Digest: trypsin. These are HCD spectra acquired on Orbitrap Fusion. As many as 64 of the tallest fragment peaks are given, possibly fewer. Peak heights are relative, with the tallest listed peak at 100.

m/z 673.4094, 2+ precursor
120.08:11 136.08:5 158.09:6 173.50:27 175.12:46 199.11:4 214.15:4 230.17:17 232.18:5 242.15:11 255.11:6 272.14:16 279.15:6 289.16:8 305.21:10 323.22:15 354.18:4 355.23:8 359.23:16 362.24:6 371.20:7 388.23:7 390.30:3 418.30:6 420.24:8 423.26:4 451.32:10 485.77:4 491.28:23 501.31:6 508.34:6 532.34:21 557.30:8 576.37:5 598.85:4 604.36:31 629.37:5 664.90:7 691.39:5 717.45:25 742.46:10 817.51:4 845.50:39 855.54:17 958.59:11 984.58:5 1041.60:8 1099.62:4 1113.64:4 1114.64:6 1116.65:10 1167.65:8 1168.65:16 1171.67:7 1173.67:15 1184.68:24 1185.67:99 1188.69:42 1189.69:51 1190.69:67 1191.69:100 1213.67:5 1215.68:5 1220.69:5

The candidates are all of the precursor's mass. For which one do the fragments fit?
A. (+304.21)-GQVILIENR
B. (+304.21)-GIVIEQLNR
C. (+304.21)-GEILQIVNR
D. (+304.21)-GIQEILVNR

It is C, (+304.21)-GEILQIVNR.

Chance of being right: 0.99
Annotated peaks: y_1 175.12, b_5 845.50, b_3 604.36, b_4 717.45, b_2 491.28, y_7 855.54, y_2-NH3 272.14, b_6 958.59, intact tag 305.21, y_6 742.46, internal ILQ 355.23, y_2 289.16, prec-NH3++ 664.90, y_3-NH3 371.20, y_3 388.23, y_4 501.31, y_1-NH3 158.09, b_1 362.24, y_8 984.58, y_5 629.37, a_3 576.37, a_5 817.51